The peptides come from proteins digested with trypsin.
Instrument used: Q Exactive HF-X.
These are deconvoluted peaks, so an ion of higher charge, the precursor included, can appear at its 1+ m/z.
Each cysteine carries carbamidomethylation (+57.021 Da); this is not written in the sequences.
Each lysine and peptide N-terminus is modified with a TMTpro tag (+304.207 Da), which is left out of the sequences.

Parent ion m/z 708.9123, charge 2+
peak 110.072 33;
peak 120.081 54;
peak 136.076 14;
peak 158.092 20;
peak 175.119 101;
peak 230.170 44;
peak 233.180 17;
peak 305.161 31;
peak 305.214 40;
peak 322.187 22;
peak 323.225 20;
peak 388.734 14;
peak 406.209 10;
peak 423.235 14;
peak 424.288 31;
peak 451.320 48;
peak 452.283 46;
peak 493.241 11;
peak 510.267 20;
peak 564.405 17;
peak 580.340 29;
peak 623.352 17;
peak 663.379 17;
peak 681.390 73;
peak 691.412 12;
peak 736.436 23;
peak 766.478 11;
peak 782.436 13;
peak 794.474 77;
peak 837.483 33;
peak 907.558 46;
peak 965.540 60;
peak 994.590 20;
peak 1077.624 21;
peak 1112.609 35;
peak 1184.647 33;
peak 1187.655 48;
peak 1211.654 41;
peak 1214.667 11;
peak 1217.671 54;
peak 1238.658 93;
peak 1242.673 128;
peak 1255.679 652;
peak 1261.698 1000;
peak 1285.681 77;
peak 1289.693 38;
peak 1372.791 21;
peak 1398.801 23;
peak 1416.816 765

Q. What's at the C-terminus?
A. Arginine (R).

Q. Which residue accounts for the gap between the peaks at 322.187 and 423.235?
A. The match is threonine (T): gap 101.048, residue mass 101.048.

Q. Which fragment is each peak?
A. 175.12 = y1 +R, 322.19 = y2 +F, 423.24 = y3 +T, 510.27 = y4 +S, 623.35 = y5 +L, 736.44 = y6 +L, 837.48 = y7 +T, 965.54 = y8 +Q, 452.28 = b1 +F, 580.34 = b2 +Q, 681.39 = b3 +T, 794.47 = b4 +L, 907.56 = b5 +L, 994.59 = b6 +S, 158.09 = y1-17, 305.16 = y2-17, 406.21 = y3-17, 493.24 = y4-17, 663.38 = b3-18, 1077.62 = b7-18, 424.29 = a1, 766.48 = a4, 1416.82 = parent, 120.08 = imm(F), 305.21 = whole tag

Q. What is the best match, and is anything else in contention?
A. FQTLLSTFR (almost certain)

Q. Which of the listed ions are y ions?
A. y1, y2, y3, y4, y5, y6, y7 and y8.

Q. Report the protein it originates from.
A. GDH/6PGL endoplasmic bifunctional protein (H6PD, A0A9F2R9E2), residues 554 to 562.